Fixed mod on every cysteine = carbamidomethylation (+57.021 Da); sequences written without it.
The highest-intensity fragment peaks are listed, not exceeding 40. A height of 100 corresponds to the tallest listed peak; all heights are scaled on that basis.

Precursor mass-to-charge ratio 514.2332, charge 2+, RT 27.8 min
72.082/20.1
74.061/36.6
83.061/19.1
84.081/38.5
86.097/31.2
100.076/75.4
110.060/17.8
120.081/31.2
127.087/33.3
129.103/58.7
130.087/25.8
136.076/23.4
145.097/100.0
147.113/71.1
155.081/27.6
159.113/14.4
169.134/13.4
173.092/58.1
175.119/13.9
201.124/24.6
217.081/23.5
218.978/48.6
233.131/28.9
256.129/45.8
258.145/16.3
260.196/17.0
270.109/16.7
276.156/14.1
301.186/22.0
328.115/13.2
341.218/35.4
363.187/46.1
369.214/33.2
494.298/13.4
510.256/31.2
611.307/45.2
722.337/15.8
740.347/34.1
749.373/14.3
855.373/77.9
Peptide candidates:
- ATDQ(+0.98)TFSEK (confidence 99%)
Molecular formula: C43H66N10O19
Theoretical neutral mass: 1026.4506 Da
Precursor error: +1.2 ppm
Explained intensity: 58%
Bonds covered: 7 of 8
Stretches of unproven order: A1-T2
Ions assigned:
- 145.10: a(2)
- 855.37: y(7)
- 147.11: y(1)
- 129.10: y(1)-H2O
- 173.09: b(2)
- 363.19: y(3)
- 611.31: y(5)
- 84.08: K-NH3 immonium
- 74.06: T immonium
- 740.35: y(6)
- 120.08: F immonium
- 510.26: y(4)
- 155.08: b(2)-H2O
- 130.09: y(1)-NH3
- 217.08: int TD
- 270.11: b(3)-H2O
- 258.15: y(2)-H2O
- 722.34: y(6)-H2O
- 276.16: y(2)

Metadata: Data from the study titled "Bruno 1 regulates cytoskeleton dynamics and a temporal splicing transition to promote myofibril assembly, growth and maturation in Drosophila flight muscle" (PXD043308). Species: Drosophila melanogaster. Conditions of this sample: material: flight muscle. Digested with trypsin. These are HCD spectra acquired on Q Exactive HF.